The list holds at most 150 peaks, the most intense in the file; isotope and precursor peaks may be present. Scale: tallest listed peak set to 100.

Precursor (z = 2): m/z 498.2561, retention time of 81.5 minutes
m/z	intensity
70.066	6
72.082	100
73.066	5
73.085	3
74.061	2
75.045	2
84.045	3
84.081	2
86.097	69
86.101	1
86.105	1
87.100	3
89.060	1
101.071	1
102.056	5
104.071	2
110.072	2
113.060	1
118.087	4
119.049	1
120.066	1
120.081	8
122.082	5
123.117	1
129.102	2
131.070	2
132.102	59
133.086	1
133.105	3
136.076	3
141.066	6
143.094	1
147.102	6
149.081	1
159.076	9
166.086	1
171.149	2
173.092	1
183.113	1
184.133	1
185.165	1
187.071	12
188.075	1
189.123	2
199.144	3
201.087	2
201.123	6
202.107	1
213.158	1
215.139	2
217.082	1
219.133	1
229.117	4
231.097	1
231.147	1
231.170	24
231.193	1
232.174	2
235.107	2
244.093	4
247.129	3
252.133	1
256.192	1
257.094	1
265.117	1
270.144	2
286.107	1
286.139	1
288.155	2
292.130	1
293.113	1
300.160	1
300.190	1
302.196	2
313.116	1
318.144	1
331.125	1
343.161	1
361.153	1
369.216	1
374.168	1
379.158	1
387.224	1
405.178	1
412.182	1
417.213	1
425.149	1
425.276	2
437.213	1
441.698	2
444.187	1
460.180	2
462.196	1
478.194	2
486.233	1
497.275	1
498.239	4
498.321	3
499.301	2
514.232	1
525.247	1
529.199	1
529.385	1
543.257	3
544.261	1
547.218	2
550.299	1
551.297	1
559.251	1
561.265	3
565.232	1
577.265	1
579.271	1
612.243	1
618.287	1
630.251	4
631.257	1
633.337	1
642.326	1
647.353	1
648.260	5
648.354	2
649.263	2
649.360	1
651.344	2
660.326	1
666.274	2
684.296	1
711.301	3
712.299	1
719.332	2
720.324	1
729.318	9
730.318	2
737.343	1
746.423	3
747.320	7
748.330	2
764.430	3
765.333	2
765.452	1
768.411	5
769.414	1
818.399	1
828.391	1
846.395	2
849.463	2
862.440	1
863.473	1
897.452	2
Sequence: GEGSFSTVVL
Posterior probability: 99%
Other contenders: none close
Chemical formula: C44H70N10O16; Precursor mass error: +0.5 ppm; Bonds covered: 8 of 9; Neutral mass: 994.498 Da; Stretches of unproven order: G1-E2
Matched peaks:
- imm(V), 72.082
- imm(V) iso1, 73.085
- imm(T), 74.061
- imm(E-H2O), 84.045
- imm(L/I), 86.097
- imm(L/I) iso1, 87.100
- imm(E), 102.056
- imm(F), 120.081
- y1, 132.102
- y1 iso1, 133.105
- a2, 159.076
- int VV-CO, 171.149
- int TV-H2O, 183.113
- b2, 187.071
- b2 iso1, 188.075
- int VV, 199.144
- int TV, 201.123
- y2-H2O, 213.158
- y2, 231.170
- y2 iso1, 232.174
- int SF, 235.107
- b3, 244.093
- int STV-H2O, 270.144
- int STV, 288.155
- int GSF, 292.130
- int TVV, 300.190
- b4-H2O, 313.116
- b4, 331.125
- int STVV, 387.224
- b5-H2O, 460.180
- b5, 478.194
- b6-H2O, 547.218
- b6, 565.232
- b7-H2O, 648.260
- b7-H2O iso1, 649.263
- b7, 666.274
- b9-H2O, 846.395

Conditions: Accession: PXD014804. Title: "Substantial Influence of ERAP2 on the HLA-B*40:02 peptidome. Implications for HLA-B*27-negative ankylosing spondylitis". The sample was obtained from Homo sapiens. Sample details: strain: HMy2.C1R transfected with HLA-B*40:02; material: B lymphoblastoid cells; extract: HLA class I-bound peptides (W6/32 immunoaffinity, acid elution). Take into account that no protease digestion was applied to these peptides. Mass spectrometer: Q Exactive. Fragmentation method: HCD.